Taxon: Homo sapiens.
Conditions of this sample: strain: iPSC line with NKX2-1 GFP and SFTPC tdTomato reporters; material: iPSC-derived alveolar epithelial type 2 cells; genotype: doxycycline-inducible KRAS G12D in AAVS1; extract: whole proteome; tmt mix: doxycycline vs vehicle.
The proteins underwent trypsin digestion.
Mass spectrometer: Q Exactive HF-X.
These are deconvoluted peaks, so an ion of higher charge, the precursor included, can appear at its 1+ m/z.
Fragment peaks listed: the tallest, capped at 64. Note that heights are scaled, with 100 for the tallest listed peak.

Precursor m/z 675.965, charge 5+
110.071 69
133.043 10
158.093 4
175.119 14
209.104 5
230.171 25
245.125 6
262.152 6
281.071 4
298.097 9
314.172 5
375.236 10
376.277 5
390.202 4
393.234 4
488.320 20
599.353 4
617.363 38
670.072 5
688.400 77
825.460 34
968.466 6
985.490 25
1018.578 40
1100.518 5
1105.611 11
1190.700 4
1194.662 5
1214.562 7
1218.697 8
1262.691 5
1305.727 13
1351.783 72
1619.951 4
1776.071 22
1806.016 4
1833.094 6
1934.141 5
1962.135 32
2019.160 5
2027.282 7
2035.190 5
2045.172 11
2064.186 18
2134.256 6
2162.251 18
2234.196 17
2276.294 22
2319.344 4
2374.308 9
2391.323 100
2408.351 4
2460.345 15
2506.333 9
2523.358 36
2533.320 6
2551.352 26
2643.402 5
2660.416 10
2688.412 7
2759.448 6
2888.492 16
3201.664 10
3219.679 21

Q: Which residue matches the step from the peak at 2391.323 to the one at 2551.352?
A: The distance between the peaks is 160.029, which fits the residue mass of cysteine (C) with carbamidomethylation, 160.031.

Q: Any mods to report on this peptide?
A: Yes, it has a TMT 6/10/11-plex tag on the N-terminus, carbamidomethylation on C1, a TMT 6/10/11-plex tag on K3, a TMT 6/10/11-plex tag on K10 and carbamidomethylation on C17.

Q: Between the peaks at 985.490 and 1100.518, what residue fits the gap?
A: Observed 115.028, residue mass 115.027, matched to aspartate (D).

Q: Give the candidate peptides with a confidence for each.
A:
1. [+229.1629]-C[+57.0215]VK[+229.1629]GDSLSLK[+229.1629]GETVNDC[+57.0215]HAEIISR - 0.99

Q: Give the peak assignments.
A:
ion	m/z
immonium H	110.071
immonium C(cam)	133.043
y1-NH3+	158.093
y1+	175.119
int(HA)	209.104
whole tag	230.171
y2-NH3+	245.125
y2+	262.152
int(C[+57.0215]H)	298.097
int(AEI)	314.172
y3+	375.236
b1+	390.202
y4+	488.320
y5-H2O+	599.353
y5+	617.363
y6+	688.400
y7+	825.460
y8-NH3+	968.466
y8+	985.490
b5+	1018.578
y9+	1100.518
b6+	1105.611
a7+	1190.700
y10+	1214.562
b7+	1218.697
b8+	1305.727
b10+	1776.071
b11+	1833.094
a12+	1934.141
b12+	1962.135
b13-H2O+	2045.172
a14+	2134.256
b14+	2162.251
b15+	2276.294
b16-NH3+	2374.308
b16+	2391.323
a17+	2523.358
b17-H2O+	2533.320
b17+	2551.352
a18+	2660.416
b18+	2688.412
b19+	2759.448
b20+	2888.492

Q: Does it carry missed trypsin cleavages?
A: Uncut after K3 and K10; total 2.

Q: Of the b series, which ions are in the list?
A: b1, b5, b6, b7, b8, b10, b11, b12, b14, b15, b16, b17, b18, b19 and b20.